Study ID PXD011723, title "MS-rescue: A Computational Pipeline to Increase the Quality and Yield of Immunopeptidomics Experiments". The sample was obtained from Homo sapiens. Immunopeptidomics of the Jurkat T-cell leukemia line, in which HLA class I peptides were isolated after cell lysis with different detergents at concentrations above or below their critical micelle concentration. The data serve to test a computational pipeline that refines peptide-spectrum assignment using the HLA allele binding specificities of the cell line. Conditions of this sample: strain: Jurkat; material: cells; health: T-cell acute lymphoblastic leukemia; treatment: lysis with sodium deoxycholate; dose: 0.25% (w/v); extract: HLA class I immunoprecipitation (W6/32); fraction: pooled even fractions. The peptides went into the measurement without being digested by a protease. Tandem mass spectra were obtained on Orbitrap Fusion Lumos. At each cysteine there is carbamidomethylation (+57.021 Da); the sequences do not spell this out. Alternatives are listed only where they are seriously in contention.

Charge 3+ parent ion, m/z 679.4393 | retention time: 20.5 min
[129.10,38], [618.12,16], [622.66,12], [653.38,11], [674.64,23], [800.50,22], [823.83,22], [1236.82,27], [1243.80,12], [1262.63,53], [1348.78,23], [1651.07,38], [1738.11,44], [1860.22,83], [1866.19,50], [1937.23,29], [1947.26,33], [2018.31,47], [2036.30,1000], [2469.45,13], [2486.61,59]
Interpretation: VAKSPKKAKVAKPKKAAKSA
ID confidence: 0.90
Explained intensity: 80%
Bond coverage: 7 of 19
Precursor neutral mass: 2035.296 Da
Residues whose order the peaks leave open: P5-K12, P13-K18
Peaks accounted for:
[129.10,38] ?, [618.12,16] ?, [622.66,12] ?, [653.38,11] ?, [674.64,23] ?, [800.50,22] y8+, [823.83,22] ?, [1236.82,27] b12+, [1243.80,12] ?, [1262.63,53] ?, [1348.78,23] ?, [1651.07,38] y16+, [1738.11,44] y17+, [1860.22,83] b18+, [1866.19,50] y18+, [1937.23,29] y19+, [1947.26,33] b19+, [2018.31,47] ?, [2036.30,1000] parent+, [2469.45,13] ?, [2486.61,59] ?